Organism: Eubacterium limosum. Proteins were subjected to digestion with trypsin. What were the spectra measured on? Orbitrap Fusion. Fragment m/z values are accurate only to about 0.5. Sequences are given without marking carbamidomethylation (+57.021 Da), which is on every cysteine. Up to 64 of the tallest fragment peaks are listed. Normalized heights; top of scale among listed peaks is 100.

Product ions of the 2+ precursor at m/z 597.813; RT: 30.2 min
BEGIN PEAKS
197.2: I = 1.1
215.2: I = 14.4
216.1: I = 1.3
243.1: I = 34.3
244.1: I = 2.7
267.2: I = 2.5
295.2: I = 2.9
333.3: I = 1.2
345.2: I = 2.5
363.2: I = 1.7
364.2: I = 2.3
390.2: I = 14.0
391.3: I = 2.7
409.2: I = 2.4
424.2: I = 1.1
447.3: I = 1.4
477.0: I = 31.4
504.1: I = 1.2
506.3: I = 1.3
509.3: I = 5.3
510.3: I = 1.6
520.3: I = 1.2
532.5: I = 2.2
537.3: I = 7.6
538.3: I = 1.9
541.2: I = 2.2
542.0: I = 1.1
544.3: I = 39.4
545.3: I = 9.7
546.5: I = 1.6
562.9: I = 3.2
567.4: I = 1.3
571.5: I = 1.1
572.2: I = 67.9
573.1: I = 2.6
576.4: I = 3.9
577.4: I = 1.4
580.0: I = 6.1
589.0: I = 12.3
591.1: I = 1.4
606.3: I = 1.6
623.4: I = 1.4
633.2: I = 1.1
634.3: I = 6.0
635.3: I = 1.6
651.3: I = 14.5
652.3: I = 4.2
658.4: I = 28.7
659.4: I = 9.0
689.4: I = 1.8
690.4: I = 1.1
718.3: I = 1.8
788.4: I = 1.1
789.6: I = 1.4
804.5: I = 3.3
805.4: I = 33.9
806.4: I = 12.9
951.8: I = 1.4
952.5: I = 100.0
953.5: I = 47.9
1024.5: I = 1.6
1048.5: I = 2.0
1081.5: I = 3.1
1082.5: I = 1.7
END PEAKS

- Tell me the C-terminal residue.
  Lysine, K.

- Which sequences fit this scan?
  LEFFNPGGSVK (very high)

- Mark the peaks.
  y6	544.3
y7 +N	658.4
y8 +F	805.4
y9 +F	952.5
y9^2+	477.0
y10 +E	1081.5
y10^2+	541.2
b2 +LE	243.1
b4 +FF	537.3
b5 +N	651.3
b10	1048.5
b5-NH3	634.3
a2	215.2
a4	509.3
b3 or y4	390.2
precursor-H2O^2+	589.0
b4 isotope	538.3
y6 isotope	545.3
b5-NH3 isotope	635.3
b5 isotope	652.3
y7 isotope	659.4
y8 isotope	806.4
y9 isotope	953.5
y10 isotope	1082.5